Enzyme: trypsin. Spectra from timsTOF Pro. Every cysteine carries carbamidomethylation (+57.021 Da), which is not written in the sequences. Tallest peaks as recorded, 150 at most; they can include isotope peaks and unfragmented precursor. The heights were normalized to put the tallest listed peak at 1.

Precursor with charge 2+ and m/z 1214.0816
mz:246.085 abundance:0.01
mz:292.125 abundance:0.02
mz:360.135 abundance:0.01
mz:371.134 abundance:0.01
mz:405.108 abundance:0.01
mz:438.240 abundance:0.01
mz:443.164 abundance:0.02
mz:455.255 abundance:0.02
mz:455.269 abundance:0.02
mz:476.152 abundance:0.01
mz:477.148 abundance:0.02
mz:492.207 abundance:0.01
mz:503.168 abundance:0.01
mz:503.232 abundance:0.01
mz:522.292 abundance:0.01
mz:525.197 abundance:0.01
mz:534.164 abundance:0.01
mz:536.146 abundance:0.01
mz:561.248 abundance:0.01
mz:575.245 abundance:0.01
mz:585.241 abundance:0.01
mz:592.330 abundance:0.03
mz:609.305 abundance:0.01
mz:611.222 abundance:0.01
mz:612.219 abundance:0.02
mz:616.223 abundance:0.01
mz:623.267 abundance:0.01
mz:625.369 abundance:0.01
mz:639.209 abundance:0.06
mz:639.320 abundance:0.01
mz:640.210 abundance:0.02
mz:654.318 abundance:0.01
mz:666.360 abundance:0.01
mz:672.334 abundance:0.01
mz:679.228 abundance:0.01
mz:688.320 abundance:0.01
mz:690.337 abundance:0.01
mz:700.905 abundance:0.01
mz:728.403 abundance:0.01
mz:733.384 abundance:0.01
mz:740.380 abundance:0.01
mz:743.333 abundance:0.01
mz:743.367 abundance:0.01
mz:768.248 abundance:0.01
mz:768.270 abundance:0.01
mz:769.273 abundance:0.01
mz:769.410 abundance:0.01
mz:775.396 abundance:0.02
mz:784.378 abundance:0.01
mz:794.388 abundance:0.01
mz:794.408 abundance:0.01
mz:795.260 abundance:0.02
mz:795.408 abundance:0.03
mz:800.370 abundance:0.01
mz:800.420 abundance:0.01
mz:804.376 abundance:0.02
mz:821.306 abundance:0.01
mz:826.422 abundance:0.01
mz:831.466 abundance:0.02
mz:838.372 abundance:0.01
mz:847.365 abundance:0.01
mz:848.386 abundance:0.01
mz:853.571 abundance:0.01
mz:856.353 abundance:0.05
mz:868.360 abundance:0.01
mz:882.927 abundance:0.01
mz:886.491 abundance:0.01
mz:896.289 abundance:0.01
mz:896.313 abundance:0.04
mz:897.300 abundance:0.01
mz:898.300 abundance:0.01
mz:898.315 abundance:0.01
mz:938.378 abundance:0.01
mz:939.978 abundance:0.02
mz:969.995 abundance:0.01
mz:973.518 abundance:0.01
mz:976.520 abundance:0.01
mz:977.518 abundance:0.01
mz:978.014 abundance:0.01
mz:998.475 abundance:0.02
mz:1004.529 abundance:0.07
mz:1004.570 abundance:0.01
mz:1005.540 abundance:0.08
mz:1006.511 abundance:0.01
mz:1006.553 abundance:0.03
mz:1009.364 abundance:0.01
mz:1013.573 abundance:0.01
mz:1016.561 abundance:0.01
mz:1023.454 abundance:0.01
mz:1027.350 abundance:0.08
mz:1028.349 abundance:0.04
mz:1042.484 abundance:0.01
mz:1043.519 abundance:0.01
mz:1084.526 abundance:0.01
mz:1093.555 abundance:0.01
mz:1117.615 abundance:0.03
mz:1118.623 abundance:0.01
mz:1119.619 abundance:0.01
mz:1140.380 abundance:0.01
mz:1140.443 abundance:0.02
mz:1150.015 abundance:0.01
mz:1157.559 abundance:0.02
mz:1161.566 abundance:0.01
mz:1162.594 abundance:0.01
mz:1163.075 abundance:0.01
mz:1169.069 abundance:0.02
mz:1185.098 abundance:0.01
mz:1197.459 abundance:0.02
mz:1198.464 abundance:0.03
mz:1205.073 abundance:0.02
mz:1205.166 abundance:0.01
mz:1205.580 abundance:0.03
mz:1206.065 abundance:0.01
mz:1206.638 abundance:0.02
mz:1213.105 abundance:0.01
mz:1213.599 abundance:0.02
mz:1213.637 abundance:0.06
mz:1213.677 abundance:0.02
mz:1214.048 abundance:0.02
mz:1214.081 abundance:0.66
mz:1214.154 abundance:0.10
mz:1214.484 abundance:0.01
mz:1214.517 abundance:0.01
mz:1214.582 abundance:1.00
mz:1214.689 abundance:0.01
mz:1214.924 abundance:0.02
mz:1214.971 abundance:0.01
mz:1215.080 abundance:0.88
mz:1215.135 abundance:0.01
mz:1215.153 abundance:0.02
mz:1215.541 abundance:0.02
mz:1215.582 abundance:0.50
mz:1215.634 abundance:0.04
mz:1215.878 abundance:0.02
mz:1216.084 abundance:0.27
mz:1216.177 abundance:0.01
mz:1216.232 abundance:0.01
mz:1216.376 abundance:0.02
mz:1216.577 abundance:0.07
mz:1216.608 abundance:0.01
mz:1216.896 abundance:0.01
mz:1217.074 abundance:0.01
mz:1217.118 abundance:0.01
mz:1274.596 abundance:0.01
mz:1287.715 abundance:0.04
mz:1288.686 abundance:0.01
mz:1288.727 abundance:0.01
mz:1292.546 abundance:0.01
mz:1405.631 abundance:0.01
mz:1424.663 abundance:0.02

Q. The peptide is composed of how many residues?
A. 21 residues long.

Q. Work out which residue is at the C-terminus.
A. It is lysine (K).

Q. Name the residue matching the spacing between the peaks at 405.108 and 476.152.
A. A residue mass of 71.037, that of alanine (A), matches the observed gap of 71.044.

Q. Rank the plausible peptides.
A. DECAYQEMLGLLPLMAHPNPK [near certain, 99%]

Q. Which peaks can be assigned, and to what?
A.
455.255 → y4
592.330 → y5
794.408 → y7
1004.529 → y9
1117.615 → y10
1287.715 → y12
700.905 → y13++
976.520 → y17++
405.108 → b3
476.152 → b4
639.209 → b5
896.313 → b7
1027.350 → b8
1140.443 → b9
1197.459 → b10
438.240 → y4-NH3
1292.546 → b11-H2O
1405.631 → b12-H2O
1205.073 → prec-H2O++
1214.081 → prec++
455.269 → LPLM internal
492.207 → AYQE internal
640.210 → b5 isotope
1005.540 → y9 isotope
1028.349 → b8 isotope
1118.623 → y10 isotope
1205.580 → prec-H2O++ isotope
1288.727 → y12 isotope

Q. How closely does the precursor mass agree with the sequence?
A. Calc. m/z 1214.0789, error +2.2 ppm.